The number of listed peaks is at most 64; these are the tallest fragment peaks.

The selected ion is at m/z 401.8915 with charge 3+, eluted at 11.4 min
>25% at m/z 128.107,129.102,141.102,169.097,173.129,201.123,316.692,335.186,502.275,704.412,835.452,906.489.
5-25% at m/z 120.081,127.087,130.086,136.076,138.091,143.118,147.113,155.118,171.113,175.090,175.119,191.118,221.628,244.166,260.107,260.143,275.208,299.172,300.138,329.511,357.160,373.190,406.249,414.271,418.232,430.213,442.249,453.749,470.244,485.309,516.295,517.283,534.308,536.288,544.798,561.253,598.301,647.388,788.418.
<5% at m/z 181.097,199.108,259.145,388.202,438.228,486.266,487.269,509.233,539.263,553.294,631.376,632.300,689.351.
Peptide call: VTPAMGIQMKK (99%)
Theoretical neutral mass: 1202.6515 Da | Share of listed intensity explained: 75% | Backbone bonds with an ion: 9 of 10 | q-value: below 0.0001 | Organism: Mus musculus
Identified fragments: 173.13: a2 | 129.10: y1-H2O | 502.28: y9++ | 169.10: PA internal | 201.12: b2 | 835.45: y7 | 141.10: PA-CO internal | 906.49: y8 | 704.41: y6 | 335.19: y9+++ | 147.11: y1 | 406.25: y3 | 357.16: PAMG internal | 534.31: y4 | 453.75: y8++ | 517.28: y4-NH3 | 275.21: y2 | 130.09: y1-NH3 | 299.17: GIQ internal | 260.14: MK internal | 418.23: y7++ | 430.21: MGIQ internal | 470.24: PAMGI internal | 300.14: PAM internal | 171.11: GI internal | 373.19: IQM internal | 143.12: GI-CO internal | 260.11: QM internal | 598.30: PAMGIQ internal | 516.30: y4-H2O | 647.39: y5 | 181.10: TP-H2O internal | 259.15: y4-NH3++ | 388.20: QMK internal | 199.11: TP internal | 539.26: b6-H2O

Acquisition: This one is from Mus musculus. Proteins were proteolysed with trypsin. Acquired on LTQ Orbitrap Elite with HCD.